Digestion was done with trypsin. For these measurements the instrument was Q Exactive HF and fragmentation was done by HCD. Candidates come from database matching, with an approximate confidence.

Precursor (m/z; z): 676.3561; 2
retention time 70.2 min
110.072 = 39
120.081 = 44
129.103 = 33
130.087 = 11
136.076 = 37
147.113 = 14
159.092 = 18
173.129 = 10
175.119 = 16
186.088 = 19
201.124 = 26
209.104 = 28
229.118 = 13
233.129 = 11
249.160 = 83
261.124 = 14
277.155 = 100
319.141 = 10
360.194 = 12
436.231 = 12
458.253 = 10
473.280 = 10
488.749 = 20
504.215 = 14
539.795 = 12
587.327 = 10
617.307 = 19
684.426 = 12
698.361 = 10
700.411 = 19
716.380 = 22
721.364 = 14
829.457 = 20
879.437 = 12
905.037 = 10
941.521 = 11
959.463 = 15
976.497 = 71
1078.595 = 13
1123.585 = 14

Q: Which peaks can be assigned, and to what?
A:
277.155 b2+
249.160 a2+
976.497 y8+
110.072 imm H
136.076 imm Y
716.380 y6+
488.749 y8++
617.307 y5+
186.088 AN internal
959.463 y8-NH3+
261.124 PY internal
504.215 y4+
360.194 YVP internal
879.437 y7+
436.231 IANH internal
233.129 PY-CO internal
319.141 y2+
473.280 b4+

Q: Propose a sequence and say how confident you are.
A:
#1 IYVPYVIANHY - 0.99